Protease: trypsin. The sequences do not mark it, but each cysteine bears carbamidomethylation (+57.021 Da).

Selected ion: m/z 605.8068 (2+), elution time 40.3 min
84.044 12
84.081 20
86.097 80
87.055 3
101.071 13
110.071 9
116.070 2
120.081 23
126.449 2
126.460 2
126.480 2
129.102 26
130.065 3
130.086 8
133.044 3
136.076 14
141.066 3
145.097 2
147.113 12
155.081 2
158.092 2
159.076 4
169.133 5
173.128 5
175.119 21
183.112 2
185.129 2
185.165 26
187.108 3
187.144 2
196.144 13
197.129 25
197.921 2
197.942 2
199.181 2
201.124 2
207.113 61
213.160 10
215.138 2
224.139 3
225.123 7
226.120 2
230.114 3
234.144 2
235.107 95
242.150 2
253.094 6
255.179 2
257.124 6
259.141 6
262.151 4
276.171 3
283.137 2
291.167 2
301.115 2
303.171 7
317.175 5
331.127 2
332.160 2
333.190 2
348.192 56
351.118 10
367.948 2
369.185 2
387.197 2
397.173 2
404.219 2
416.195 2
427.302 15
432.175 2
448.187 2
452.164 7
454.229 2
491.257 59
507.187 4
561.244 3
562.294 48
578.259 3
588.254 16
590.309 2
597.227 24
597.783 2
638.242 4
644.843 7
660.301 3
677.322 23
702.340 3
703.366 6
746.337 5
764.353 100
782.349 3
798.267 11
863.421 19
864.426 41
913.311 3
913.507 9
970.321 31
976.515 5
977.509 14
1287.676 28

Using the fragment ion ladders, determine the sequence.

The precursor at m/z 605.8068, charge 2+, has a neutral mass of 1209.599 Da.

y ladder from the C-terminus, baseline water + proton = 19.018:
y1 175.119: +156.101 = R
y2 262.151: +87.032 = S
y3 333.190: +71.039 = A
y5 491.257: +158.067 = a gap that could be A + S, or G + T
y6 562.294: +71.037 = A
y7 677.322: +115.028 = a mass that would fit D
y8 764.353: +87.031 = S
y9 863.421: +99.068 = V
y10 976.515: +113.094 = L/I
Gap from the last y ion to MH+: 234.09 = a gap that could be A + Y, or F + S

Reading from the N-terminal end, the b series starts at a proton (1.007):
b2 235.107: +234.100 = a gap that could be A + Y, or F + S, or H + P
b3 348.192: +113.085 = L/I

Result: [234.100 Da]LVS[115.028 Da]A[158.067 Da]ASR, incomplete where a mass is shown. Read L as L or I.

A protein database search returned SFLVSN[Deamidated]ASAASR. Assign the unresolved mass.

Gap 234.100 -> SF (234.100)
Gap 115.028 -> N[Deamidated] (115.027)
Gap 158.067 -> SA (158.069)
The peptide's calculated mass is 1209.599 Da.

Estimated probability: 99%
Peaks accounted for:
y8 764.353
b2 235.107
imm. L/I 86.097
a2 207.113
y5 491.257
b3 348.192
y6 562.294
int LV-CO 185.165
y7 677.322
imm. F 120.081
y1 175.119
y9 863.421
int LV 213.160
y10 976.515
y8-H2O 746.337
int AS 159.076
y2 262.151
int VS 187.108
b7-H2O 702.340
int AS-H2O 141.066
y7-NH3 660.301
int ASA 230.114
y4-NH3 387.197
y1-NH3 158.092
y3 333.190